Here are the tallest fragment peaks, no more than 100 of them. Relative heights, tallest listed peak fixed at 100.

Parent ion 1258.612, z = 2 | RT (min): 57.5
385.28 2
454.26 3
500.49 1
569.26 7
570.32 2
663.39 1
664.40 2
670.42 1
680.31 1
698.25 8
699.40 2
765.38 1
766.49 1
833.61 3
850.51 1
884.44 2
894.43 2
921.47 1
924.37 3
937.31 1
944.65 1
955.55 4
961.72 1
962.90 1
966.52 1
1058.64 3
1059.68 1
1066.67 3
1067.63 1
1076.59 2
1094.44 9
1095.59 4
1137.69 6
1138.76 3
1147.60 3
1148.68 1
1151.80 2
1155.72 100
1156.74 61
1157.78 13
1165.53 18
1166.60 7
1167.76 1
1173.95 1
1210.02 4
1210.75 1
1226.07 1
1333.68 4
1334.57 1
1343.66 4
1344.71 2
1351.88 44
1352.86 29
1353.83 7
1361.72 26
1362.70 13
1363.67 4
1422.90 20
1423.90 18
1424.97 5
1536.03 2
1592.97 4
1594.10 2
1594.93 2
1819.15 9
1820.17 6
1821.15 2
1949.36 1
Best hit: PIY(ph)DEPEGLAPVPPQGLYDLPR
Estimated confidence: secure, 99%
Lower-ranked matches: none
Formula: C113H171N26O37P; Backbone bonds with an ion: 11 of 21; Observed mass: 2515.209 Da; Peptide ends: one end was not made by the enzyme
Explained peaks:
* 663.39 = y(5)
* 833.61 = y(7)
* 1058.64 = y(9)
* 1155.72 = y(10)
* 1351.88 = y(12)
* 1422.90 = y(13)
* 1536.03 = y(14)
* 1592.97 = y(15)
* 1819.15 = y(17)
* 454.26 = b(3)
* 569.26 = b(4)
* 698.25 = b(5)
* 924.37 = b(7)
* 1094.44 = b(9)
* 1165.53 = b(10)
* 1361.72 = b(12)
* 680.31 = b(5)-H2O
* 1147.60 = b(10)-H2O
* 1343.66 = b(12)-H2O
* 1066.67 = a(9)
* 570.32 = b(4) isotope
* 699.40 = b(5) isotope
* 1059.68 = y(9) isotope
* 1095.59 = b(9) isotope
* 1148.68 = b(10)-H2O isotope
* 1156.74 = y(10) isotope
* 1166.60 = b(10) isotope
* 1344.71 = b(12)-H2O isotope
* 1352.86 = y(12) isotope
* 1362.70 = b(12) isotope
* 1423.90 = y(13) isotope
* 1594.10 = y(15) isotope
* 1820.17 = y(17) isotope

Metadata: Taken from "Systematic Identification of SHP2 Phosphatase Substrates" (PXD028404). Material from Homo sapiens was analysed. Sample details: strain: HEK293 SHP2 knockout; material: cells; genotype: wild-type SHP2; treatment: EGF. Digestion enzyme: trypsin. Fragmentation: CID; instrument: LTQ Orbitrap Velos. The fragment scans are low resolution (about ±0.5 m/z).